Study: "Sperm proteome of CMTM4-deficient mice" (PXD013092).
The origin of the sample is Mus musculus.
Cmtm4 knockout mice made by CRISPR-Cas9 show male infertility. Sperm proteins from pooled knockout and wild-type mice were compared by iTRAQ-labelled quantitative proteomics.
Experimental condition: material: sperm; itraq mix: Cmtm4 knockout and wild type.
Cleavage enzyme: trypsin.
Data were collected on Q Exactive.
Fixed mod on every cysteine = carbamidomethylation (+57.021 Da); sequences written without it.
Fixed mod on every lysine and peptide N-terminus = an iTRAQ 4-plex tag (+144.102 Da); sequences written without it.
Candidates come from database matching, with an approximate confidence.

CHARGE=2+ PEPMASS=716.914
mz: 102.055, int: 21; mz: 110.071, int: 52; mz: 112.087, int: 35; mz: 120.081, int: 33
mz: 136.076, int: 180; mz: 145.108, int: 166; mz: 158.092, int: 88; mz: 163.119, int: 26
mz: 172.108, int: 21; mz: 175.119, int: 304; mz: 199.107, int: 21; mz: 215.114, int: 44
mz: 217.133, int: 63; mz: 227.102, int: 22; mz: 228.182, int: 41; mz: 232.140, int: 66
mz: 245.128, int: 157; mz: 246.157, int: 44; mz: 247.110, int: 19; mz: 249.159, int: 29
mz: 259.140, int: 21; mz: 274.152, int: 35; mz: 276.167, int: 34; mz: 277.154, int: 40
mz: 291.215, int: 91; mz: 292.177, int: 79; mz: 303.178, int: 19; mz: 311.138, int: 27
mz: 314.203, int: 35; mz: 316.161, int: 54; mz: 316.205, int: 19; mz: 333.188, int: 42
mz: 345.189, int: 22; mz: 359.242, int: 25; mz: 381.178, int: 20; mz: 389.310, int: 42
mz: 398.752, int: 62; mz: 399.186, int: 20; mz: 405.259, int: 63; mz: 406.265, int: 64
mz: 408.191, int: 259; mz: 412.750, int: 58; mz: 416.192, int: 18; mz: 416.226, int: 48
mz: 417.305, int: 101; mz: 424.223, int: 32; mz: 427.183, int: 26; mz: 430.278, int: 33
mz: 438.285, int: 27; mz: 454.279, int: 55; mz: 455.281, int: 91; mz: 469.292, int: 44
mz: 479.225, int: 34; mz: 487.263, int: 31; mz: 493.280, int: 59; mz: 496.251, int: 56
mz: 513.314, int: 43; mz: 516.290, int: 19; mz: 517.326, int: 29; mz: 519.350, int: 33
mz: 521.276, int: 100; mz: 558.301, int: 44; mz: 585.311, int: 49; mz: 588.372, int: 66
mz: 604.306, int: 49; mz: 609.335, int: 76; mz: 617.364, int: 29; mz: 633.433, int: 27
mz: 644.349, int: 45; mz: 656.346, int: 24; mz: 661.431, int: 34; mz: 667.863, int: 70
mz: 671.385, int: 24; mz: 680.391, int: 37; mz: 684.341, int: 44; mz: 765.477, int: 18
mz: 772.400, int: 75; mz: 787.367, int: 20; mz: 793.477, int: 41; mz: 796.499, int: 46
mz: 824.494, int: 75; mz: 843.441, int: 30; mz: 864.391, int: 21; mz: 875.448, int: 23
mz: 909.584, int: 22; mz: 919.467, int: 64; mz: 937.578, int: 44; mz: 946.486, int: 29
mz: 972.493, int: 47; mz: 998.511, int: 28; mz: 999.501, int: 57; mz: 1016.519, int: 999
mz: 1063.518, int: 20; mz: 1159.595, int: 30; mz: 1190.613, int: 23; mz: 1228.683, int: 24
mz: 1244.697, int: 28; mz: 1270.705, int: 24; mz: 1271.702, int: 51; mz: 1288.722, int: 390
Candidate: KPFYLYTGR
Posterior probability: 99%
Modified residues: only the fixed ones
Elemental formula: C64[13C]6H105N15[15N]2O15
Theoretical neutral mass: 1431.8118 Da
Protein's organism: Mus musculus
Measured neutral mass: 1431.813 Da
Identified fragments: 175.119 y1, 232.140 y2, 333.188 y3, 496.251 y4, 609.335 y5, 772.400 y6, 919.467 y7, 1016.519 y8, 417.305 b1, 661.431 b3, 824.494 b4, 412.750 b4²⁺, 937.578 b5, 469.292 b5²⁺, 158.092 y1-NH3, 215.114 y2-NH3, 316.161 y3-NH3, 479.225 y4-NH3, 998.511 y8-H2O, 999.501 y8-NH3, 389.310 a1, 633.433 a3, 796.499 a4, 909.584 a5, 217.133 internal-PF-CO, 245.128 internal-PF, 249.159 internal-YL-CO, 277.154 internal-YL, 311.138 internal-FY, 408.191 internal-PFY, 424.223 internal-FYL, 521.276 internal-PFYL, 684.341 internal-PFYLY, 112.087 immonium R-NH3, 120.081 immonium F, 136.076 immonium Y, 145.108 whole tag